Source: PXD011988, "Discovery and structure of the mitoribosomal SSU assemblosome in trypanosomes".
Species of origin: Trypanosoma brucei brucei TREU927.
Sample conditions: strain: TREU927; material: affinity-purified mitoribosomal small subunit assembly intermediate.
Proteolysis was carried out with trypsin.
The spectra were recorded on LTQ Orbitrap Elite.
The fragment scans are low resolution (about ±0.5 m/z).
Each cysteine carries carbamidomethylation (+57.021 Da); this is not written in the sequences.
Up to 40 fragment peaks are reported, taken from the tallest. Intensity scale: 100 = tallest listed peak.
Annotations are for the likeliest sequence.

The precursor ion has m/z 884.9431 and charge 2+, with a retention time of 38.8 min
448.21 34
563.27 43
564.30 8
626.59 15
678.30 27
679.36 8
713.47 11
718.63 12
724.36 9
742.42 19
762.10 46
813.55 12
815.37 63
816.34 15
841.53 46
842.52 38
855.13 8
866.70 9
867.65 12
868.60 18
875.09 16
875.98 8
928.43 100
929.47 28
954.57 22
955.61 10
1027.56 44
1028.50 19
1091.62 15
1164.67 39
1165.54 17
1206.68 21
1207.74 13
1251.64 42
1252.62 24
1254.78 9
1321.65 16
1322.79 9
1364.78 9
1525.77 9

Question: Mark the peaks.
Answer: 448.21 [y(3)+], 563.27 [y(4)+], 678.30 [y(5)+], 815.37 [y(6)+], 928.43 [y(7)+], 1027.56 [y(8)+], 1164.67 [y(9)+], 1251.64 [y(10)+], 626.59 [y(10)++], 1364.78 [y(11)+], 718.63 [y(12)++], 762.10 [y(13)++], 742.42 [b(7)+], 841.53 [b(8)+], 954.57 [b(9)+], 1091.62 [b(10)+], 1206.68 [b(11)+], 1321.65 [b(12)+], 724.36 [b(7)-H2O+], 564.30 [y(4)+ isotope], 679.36 [y(5)+ isotope], 816.34 [y(6)+ isotope], 929.47 [y(7)+ isotope], 955.61 [b(9)+ isotope], 1028.50 [y(8)+ isotope], 1165.54 [y(9)+ isotope], 1207.74 [b(11)+ isotope], 1252.62 [y(10)+ isotope], 1322.79 [b(12)+ isotope]

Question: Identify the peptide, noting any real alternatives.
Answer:
1. FVSALSHVLHDDLCR | 99%

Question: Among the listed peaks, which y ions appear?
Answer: y3, y4, y5, y6, y7, y8, y9, y10, y11, y12 and y13.

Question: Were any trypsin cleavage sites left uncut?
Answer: Missed cleavages: none.

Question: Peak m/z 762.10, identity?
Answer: The peak at m/z 762.10 belongs to y(13)++, i.e. the last 13 residues (SALSHVLHDDLCR), charge 2+.

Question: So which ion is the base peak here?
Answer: Ion: y(7)+. m/z: 928.43. Corresponds to the last 7 residues (LHDDLCR), charge 1+.